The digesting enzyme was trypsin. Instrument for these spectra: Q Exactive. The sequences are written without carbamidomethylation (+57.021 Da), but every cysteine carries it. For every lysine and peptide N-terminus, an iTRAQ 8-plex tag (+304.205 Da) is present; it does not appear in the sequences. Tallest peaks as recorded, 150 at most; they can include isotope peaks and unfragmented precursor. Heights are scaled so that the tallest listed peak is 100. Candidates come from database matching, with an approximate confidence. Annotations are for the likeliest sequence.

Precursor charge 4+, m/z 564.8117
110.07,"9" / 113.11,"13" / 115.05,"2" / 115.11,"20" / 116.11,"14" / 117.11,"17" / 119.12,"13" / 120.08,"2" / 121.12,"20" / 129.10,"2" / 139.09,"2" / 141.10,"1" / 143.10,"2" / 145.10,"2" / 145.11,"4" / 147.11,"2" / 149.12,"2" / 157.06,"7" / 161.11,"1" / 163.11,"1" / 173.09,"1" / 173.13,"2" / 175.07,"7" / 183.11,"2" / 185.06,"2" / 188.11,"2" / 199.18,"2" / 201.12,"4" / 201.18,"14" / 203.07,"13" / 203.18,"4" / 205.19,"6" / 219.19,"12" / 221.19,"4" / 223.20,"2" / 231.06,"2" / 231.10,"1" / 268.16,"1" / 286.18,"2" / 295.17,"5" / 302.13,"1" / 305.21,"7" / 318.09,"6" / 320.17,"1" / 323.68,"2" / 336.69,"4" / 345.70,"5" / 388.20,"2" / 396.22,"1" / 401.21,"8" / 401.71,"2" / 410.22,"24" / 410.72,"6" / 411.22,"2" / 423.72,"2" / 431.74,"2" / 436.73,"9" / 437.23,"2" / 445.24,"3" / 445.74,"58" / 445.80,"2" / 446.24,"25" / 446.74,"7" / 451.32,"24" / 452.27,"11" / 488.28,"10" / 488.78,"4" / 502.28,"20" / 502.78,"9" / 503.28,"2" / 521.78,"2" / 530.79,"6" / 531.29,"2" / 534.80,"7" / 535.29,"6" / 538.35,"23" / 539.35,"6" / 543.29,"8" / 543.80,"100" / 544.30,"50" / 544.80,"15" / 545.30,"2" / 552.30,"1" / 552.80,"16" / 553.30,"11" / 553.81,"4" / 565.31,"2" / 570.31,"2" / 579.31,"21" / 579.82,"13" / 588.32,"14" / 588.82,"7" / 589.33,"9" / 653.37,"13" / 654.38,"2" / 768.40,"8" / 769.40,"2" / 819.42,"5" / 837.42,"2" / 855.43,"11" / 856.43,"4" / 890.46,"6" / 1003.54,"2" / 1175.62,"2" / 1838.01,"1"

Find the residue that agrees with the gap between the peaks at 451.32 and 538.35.
With a residue mass of 87.03, serine (S) matches the gap of 87.03.

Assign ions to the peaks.
ion	m/z
b7-18^2	543.80
b5^2	445.74
b7-18^2 M+1	544.30
b5^2 M+1	446.24
y1	451.32
b4^2	410.22
y2	538.35
b8-18^2	579.31
reporter	121.12
b6^2	502.28
reporter	115.11
reporter	117.11
b7^2	552.80
b7-18^2 M+2	544.80
b8^2	588.32
reporter	116.11
reporter	113.11
int. SD	203.07
reporter	119.12
y3	653.37
b8-18^2 M+1	579.82
y5	855.43
b7^2 M+1	553.30
immonium H	110.07
b5-18^2	436.73
b6^2 M+1	502.78
b4-18^2	401.21
y4	768.40
int. SD-28	175.07
b5^2 M+2	446.74
b8^2 M+1	588.82
b4^2 M+1	410.72
b5	890.46
y2 M+1	539.35
int. SDD	318.09
b3^2	345.70
b4	819.42
b2^2	295.17
int. LS	201.12
b3-18^2	336.69
y5 M+1	856.43
b7^2 M+2	553.81
b8	1175.62
b7-18^2 M+3	545.30
int. DD	231.06
int. LS-28	173.13
y5-18	837.42
y3 M+1	654.38
int. SD-18	185.06
y4 M+1	769.40
b4^2 M+2	411.22
b6^2 M+2	503.28
b4-18^2 M+1	401.71
int. ALT	286.18
int. LS-18	183.11
b6	1003.54
int. TEA	302.13
int. ALT-18	268.16
int. TE	231.10
int. TA	173.09

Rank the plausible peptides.
FHTEALTALLSDDSK
Reliability: 99%
Other candidates: nothing close

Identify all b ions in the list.
b2, b3, b4, b5, b6, b7 and b8.

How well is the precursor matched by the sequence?
Expected m/z 564.8137; deviation -3.6 ppm.

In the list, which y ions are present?
y1, y2, y3, y4 and y5.

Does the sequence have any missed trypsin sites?
No missed cleavages.